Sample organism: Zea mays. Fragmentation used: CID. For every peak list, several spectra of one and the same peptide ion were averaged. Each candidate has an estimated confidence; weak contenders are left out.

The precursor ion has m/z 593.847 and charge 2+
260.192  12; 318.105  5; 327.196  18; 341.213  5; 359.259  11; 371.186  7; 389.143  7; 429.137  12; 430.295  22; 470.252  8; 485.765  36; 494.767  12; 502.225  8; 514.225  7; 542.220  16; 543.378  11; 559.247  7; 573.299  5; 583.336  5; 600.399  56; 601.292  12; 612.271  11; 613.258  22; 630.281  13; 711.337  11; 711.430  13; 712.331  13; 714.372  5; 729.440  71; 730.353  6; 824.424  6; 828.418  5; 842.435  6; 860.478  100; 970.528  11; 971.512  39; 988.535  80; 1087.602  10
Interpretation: VVQMEGLAVLK [very high]
Share of listed intensity explained: 76%; Cleavages seen: 9 of 10; Order not shown by the fragments: L10-K11
Labelled peaks:
m/z 260.192: y(2)
m/z 318.105: internal MEG
m/z 327.196: b(3)
m/z 341.213: internal GLAV
m/z 359.259: y(3)
m/z 371.186: internal EGLA
m/z 389.143: internal QME
m/z 430.295: y(4)
m/z 485.765: y(9)-H2O^2
m/z 494.767: y(9)^2
m/z 543.378: y(5)
m/z 600.399: y(6)
m/z 711.430: y(7)-H2O
m/z 729.440: y(7)
m/z 828.418: b(8)
m/z 860.478: y(8)
m/z 970.528: y(9)-H2O
m/z 971.512: y(9)-NH3
m/z 988.535: y(9)
m/z 1087.602: y(10)